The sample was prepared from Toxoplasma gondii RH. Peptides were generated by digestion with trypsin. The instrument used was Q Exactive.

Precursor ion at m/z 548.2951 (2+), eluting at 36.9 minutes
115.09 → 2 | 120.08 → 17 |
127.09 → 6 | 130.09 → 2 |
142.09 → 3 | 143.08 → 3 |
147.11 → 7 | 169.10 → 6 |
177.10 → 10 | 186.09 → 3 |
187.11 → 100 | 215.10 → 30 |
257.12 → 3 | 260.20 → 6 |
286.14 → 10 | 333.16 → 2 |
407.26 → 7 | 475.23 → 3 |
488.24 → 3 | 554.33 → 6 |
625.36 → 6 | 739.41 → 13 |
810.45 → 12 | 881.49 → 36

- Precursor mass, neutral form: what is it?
  The calculation (m/z − 1.00728) × 2 returns 1094.576 Da.

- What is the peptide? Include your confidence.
  DVAANAFFLK
Chance of being right: 99%

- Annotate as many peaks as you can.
  internal AA-CO at 115.09, imm(F) at 120.08, y1-NH3 at 130.09, internal AA at 143.08, y1 at 147.11, internal AN at 186.09, a2 at 187.11, b2 at 215.10, internal AAN at 257.12, y2 at 260.20, b3 at 286.14, internal NAF at 333.16, y3 at 407.26, y4 at 554.33, y5 at 625.36, y6 at 739.41, y7 at 810.45, y8 at 881.49

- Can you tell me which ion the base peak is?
  The ion a2 accounts for m/z 187.11: the first 2 residues (DV), charge 1+, minus CO.

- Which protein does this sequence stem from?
  NADH:ubiquinone reductase (non-electrogenic) (BN1205_082690, B9PTW2), residues 270 to 279.